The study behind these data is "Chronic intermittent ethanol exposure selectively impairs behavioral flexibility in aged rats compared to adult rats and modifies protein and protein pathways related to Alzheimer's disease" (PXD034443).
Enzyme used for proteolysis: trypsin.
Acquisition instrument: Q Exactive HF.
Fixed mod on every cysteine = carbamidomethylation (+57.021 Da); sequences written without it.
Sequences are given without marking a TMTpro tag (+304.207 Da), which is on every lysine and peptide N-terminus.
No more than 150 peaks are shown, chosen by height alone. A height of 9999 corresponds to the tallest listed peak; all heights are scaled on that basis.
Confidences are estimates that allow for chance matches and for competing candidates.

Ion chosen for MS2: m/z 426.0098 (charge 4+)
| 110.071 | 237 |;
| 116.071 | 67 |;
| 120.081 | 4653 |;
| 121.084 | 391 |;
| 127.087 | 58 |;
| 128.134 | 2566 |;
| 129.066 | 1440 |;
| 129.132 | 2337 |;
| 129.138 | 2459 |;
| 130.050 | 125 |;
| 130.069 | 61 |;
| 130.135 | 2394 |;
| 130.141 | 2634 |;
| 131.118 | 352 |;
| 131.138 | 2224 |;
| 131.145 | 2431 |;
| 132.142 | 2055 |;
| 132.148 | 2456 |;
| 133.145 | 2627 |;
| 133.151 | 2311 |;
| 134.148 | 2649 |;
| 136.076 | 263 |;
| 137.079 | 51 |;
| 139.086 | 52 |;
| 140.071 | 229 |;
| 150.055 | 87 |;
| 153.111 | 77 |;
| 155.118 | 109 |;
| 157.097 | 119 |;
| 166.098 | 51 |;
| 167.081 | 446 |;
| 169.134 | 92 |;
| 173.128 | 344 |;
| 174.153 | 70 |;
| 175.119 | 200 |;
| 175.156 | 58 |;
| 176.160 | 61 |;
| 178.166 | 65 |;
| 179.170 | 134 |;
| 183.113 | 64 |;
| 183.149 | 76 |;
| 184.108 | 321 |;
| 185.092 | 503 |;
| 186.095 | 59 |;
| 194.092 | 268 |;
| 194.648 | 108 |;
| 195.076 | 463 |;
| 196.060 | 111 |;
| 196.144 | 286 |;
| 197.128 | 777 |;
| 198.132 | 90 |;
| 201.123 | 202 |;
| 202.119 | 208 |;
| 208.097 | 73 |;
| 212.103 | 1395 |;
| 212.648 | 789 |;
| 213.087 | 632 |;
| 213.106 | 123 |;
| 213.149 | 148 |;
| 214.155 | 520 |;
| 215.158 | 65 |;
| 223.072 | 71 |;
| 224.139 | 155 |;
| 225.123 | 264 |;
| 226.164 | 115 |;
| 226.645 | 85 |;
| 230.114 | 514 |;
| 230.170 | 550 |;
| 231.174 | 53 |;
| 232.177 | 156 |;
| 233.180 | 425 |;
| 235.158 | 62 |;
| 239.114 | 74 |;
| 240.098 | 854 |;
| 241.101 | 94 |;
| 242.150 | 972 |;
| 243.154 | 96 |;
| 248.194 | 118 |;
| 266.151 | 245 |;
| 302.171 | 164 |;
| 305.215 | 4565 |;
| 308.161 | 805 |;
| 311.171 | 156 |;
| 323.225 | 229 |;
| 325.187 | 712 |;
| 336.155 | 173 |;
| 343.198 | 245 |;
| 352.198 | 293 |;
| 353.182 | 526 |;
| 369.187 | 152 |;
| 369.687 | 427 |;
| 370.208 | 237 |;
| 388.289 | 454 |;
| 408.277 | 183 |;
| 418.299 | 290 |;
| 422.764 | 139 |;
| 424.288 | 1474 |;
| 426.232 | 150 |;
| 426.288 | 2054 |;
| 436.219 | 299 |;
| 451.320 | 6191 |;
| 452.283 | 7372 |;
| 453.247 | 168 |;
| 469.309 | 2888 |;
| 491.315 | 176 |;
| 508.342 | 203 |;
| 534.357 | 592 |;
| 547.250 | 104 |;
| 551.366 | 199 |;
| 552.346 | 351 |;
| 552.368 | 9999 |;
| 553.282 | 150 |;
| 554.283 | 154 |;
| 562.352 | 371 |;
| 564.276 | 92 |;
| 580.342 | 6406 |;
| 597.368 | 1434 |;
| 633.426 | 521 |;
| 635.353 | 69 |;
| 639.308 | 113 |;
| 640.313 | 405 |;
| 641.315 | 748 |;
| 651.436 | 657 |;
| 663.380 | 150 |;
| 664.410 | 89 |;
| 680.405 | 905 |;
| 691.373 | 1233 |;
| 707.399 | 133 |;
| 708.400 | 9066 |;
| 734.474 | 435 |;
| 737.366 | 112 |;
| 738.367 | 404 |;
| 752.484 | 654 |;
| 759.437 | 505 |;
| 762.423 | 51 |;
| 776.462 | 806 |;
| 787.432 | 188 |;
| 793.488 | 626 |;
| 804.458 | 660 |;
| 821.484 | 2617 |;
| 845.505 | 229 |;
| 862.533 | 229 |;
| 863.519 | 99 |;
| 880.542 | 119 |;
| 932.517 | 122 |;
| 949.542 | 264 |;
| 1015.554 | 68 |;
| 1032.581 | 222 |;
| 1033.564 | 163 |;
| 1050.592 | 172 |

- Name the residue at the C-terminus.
  Residue: lysine (K).

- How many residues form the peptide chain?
  The peptide is 9 residues long.

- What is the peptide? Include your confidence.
  FQQIQTVTK - 0.99

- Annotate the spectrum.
  120.081 imm. F; 121.084 imm. F iso1; 128.134 tag reporter; 129.132 tag reporter; 129.138 tag reporter; 130.135 tag reporter; 130.141 tag reporter; 131.138 tag reporter; 131.145 tag reporter; 132.142 tag reporter; 132.148 tag reporter; 133.145 tag reporter; 133.151 tag reporter; 134.148 tag reporter; 173.128 int. TV-CO; 183.113 int. TV-H2O; 201.123 int. TV; 202.119 int. QT-CO; 212.103 int. QT-H2O; 213.106 int. QT-H2O iso1; 214.155 int. QI-CO; 215.158 int. QI-CO iso1; 226.164 y(1)²⁺; 230.114 int. QT; 242.150 int. QI; 243.154 int. QI iso1; 302.171 int. TVT; 305.215 whole tag; 325.187 int. IQT-H2O; 343.198 int. IQT; 370.208 int. QQI; 424.288 a(1); 451.320 y(1); 452.283 b(1); 534.357 y(2)-H2O; 552.346 a(2); 552.368 y(2); 580.342 b(2); 633.426 y(3)-H2O; 651.436 y(3); 680.405 a(3); 691.373 b(3)-NH3; 708.400 b(3); 734.474 y(4)-H2O; 752.484 y(4); 793.488 a(4); 804.458 b(4)-NH3; 821.484 b(4); 862.533 y(5)-H2O; 863.519 y(5)-NH3; 880.542 y(5); 932.517 b(5)-NH3; 949.542 b(5); 1032.581 b(6)-H2O; 1033.564 b(6)-NH3; 1050.592 b(6)

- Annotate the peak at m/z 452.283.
  Ion: b(1). m/z: 452.283. Corresponds to the first residue (F), charge 1+.

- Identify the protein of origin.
  Excitatory amino acid transporter 2 (Slc1a2, P31596), residues 185 to 193; the same sequence is also encoded elsewhere (other genes: 4).

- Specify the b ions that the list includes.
  b1, b2, b3, b4, b5 and b6.